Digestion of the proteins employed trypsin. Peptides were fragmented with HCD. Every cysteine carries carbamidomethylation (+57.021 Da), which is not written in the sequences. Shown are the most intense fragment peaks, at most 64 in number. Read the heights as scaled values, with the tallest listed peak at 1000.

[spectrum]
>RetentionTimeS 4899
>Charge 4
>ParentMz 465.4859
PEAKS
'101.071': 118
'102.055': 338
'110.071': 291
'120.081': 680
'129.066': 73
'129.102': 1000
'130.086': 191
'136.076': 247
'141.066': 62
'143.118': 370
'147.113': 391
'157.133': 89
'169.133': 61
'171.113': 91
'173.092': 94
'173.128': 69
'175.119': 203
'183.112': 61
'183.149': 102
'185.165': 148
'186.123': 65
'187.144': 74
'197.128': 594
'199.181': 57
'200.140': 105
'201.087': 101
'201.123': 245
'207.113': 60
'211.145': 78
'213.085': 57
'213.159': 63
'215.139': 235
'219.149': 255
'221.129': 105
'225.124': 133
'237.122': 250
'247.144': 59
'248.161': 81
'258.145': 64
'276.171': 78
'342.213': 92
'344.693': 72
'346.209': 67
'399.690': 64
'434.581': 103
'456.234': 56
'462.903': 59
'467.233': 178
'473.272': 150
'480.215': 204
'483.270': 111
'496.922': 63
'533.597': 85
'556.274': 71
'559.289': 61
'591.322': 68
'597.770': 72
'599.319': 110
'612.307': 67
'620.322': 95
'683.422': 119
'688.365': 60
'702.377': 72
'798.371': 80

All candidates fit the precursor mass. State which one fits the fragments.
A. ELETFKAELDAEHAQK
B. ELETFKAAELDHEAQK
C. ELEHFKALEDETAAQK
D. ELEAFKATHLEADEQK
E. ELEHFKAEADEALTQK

Which one? A, ELETFKAELDAEHAQK.

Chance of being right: 0.99
Peaks accounted for:
147.11	y1
346.21	y3
483.27	y4
612.31	y5
798.37	y7
399.69	y7 2+
456.23	y8 2+
556.27	y10 2+
620.32	y11 2+
462.90	y12 3+
129.10	y1-H2O
130.09	y1-NH3
258.15	y2-NH3
225.12	b2-H2O
102.06	a1
215.14	a2
101.07	imm. Q
110.07	imm. H
120.08	imm. F